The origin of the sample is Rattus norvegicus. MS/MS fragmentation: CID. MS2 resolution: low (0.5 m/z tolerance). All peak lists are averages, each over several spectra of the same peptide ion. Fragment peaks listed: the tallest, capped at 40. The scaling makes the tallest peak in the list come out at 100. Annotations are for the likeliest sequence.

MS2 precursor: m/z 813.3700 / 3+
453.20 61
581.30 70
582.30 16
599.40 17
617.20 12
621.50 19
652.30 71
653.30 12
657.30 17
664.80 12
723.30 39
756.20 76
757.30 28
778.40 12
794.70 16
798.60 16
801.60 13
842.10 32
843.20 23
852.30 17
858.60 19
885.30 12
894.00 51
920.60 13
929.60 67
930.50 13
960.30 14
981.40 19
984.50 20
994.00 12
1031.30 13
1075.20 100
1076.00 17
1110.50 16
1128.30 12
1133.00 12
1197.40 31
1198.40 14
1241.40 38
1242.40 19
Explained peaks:
y3: 453.20
y4: 581.30
y5: 652.30
y6: 723.30
y7: 852.30
y8: 981.40
y9: 1110.50
y10: 1197.40
y10++: 599.40
y16++: 798.60
y17++: 842.10
b5: 657.30
b6: 756.20
b12: 1128.30
b13: 1241.40
b13++: 621.50
b14++: 664.80
b17++: 858.60
b18++: 894.00
b19++: 929.60
b21++: 1075.20
b19-H2O++: 920.60
b20-H2O++: 984.50
y4 iso1: 582.30
y5 iso1: 653.30
b6 iso1: 757.30
y10 iso1: 1198.40
b13 iso1: 1242.40
Best hit: (ac)-VEKEEVSGGGGGISEEEAAQYDR
ID confidence: firm, 98%
Modifications: acetylation on the N-terminus
Elemental formula: C100H156N28O43
Explained intensity: 85%
Order taken from the database: V1-E5, D22-R23